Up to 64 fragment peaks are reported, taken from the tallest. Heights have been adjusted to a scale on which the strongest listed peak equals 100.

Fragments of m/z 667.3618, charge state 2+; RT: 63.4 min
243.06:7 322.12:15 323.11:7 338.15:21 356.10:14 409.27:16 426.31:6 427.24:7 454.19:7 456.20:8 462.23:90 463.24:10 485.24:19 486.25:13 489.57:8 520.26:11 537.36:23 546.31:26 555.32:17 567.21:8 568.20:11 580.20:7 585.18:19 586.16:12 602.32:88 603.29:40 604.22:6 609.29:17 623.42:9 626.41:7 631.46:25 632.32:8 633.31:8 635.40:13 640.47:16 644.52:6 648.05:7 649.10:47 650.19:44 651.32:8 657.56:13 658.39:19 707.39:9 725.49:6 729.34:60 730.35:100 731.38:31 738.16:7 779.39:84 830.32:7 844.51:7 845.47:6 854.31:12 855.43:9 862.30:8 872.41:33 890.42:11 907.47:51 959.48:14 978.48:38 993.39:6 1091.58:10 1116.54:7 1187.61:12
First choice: ELLAQLGM(+15.99)PFAK, 99%
Chemical formula: C61H100N14O17S | Calculated monoisotopic mass: 1332.7112 Da | Mass error: -1.6 ppm | Backbone bonds with an ion: 8 of 11 | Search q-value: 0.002
Annotation: 462.23 is y4; 609.29 is y5; 779.39 is y7; 907.47 is y8; 454.19 is y8(2+); 978.48 is y9; 1091.58 is y10; 546.31 is y10(2+); 243.06 is b2; 356.10 is b3; 427.24 is b4; 555.32 is b5; 725.49 is b7; 872.41 is b8; 1116.54 is b10; 1187.61 is b11; 890.42 is y8-17; 338.15 is b3-18; 409.27 is b4-18; 537.36 is b5-18; 707.39 is b7-18; 844.51 is a8; 658.39 is precursor-18(2+); 463.24 is y4 M+1

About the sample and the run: Protease for the digest: trypsin. Mass spectrometer: LTQ Orbitrap Velos. Fragmentation method: CID. Fragments were measured at unit resolution, so match them within 0.5 m/z.